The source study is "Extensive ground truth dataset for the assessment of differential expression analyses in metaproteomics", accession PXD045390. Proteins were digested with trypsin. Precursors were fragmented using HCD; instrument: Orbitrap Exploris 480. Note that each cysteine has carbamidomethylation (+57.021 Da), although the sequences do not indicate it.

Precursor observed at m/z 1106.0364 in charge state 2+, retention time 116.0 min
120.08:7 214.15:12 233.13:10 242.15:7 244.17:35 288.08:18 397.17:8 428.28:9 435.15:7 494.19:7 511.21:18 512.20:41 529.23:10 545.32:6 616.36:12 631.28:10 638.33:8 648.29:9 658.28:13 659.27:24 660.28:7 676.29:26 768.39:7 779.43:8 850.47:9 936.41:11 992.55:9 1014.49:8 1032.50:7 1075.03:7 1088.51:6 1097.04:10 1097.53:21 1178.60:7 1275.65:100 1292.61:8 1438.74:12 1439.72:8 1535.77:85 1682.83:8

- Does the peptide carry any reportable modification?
  No, none.

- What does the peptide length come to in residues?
  Length: 21 residues.

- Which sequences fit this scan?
  QLGDDFPYPGEAAAYATSLPK - confident, 99%

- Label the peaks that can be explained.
  120.08 -> imm F; 214.15 -> a2; 242.15 -> b2; 244.17 -> y2; 288.08 -> GDD internal; 397.17 -> b4-17; 435.15 -> GDDF internal; 511.21 -> b5-18; 512.20 -> b5-17; 529.23 -> b5; 545.32 -> y5; 616.36 -> y6; 638.33 -> y13(2+); 648.29 -> a6; 658.28 -> b6-18; 659.27 -> b6-17; 676.29 -> b6; 768.39 -> y15(2+); 779.43 -> y7; 850.47 -> y8; 936.41 -> b8; 992.55 -> y10; 1097.04 -> precursor-18(2+); 1097.53 -> precursor-17(2+); 1178.60 -> y12; 1275.65 -> y13; 1438.74 -> y14; 1535.77 -> y15; 1682.83 -> y16

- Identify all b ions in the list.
  b2, b5, b6 and b8.

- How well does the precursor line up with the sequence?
  A theoretical m/z of 1106.0339 puts the error at +2.3 ppm.

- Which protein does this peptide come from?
  Uncharacterized protein (pRL90034, Q1M8K2, Rhizobium johnstonii), residues 62 to 82 (other genes whose proteins hold it: 3).

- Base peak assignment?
  The signal at m/z 1275.65 is annotated y13: the last 13 residues (PGEAAAYATSLPK), charge 1+.